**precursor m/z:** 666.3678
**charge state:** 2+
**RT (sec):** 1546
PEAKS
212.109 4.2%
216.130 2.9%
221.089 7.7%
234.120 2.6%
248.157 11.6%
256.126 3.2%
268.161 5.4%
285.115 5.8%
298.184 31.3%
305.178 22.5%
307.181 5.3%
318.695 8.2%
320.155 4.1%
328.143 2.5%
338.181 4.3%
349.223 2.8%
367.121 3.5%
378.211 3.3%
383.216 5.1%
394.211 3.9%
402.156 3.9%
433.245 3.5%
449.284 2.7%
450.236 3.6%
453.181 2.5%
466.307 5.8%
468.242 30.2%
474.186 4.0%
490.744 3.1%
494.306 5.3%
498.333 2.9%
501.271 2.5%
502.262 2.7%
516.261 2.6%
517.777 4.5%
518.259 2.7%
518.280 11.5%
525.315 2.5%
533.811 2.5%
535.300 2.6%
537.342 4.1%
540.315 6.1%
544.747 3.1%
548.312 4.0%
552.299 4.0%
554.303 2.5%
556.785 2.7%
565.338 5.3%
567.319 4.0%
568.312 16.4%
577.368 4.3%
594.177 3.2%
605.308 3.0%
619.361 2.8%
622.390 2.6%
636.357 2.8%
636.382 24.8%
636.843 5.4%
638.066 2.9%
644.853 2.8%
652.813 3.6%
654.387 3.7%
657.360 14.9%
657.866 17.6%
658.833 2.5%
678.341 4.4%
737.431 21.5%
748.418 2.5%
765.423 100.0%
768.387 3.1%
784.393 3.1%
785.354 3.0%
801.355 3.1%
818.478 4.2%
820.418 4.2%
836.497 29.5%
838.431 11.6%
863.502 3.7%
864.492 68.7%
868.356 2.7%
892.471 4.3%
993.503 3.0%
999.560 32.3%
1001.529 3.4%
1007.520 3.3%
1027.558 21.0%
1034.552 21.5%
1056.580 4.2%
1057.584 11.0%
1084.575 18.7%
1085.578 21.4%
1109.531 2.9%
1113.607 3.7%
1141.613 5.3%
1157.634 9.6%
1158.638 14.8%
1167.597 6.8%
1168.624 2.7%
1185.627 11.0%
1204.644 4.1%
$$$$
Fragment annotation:
y2	248.16
b2	298.18
y3	305.18
b6++	318.70
b3-NH3	378.21
b7++	383.22
y4-H2O	450.24
y4	468.24
b4	494.31
y10++	517.78
b5-NH3	548.31
b5	565.34
y5	567.32
b6-NH3	619.36
b6	636.38
parent-H2O++	657.36
parent-NH3++	657.87
y6-H2O	678.34
a7	737.43
b7	765.42
y8-H2O	820.42
a8	836.50
y8	838.43
b8	864.49
a9	999.56
b9	1027.56
y10	1034.55
a10	1056.58
b10	1084.58
b10 iso1	1085.58
a11	1157.63
b11-H2O	1167.60
b11	1185.63
Top candidate: (fo)-LRPVAAEVYGTK (0.85) / another sequence or form (0.15)
Theoretical neutral mass: 1330.7245 Da
Precursor error: -2.6 ppm
Backbone bonds with an ion: 9 of 11
Source protein: Lactotransferrin (Ltf, P08071)
Protein positions: 92-103
Organism: Mus musculus
Neutral mass: 1330.721 Da
Order not fixed by the main ion series: L1-R2, P3-V4

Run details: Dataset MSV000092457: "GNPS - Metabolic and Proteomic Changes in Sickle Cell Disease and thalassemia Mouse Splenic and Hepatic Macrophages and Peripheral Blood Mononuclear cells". The sample under study is from Mus musculus. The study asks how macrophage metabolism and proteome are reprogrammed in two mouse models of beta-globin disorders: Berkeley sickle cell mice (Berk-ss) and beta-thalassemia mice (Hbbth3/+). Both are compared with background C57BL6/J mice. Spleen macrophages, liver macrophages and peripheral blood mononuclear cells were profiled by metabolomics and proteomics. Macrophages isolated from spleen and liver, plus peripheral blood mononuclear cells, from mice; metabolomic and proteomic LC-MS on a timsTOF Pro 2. The sample: material: spleen macrophages; health: beta-thalassemia; genotype: Hbbth3/+ (heterozygous beta1/beta2 globin deletion). The sample was digested using trypsin. For these measurements the instrument was timsTOF Pro 2.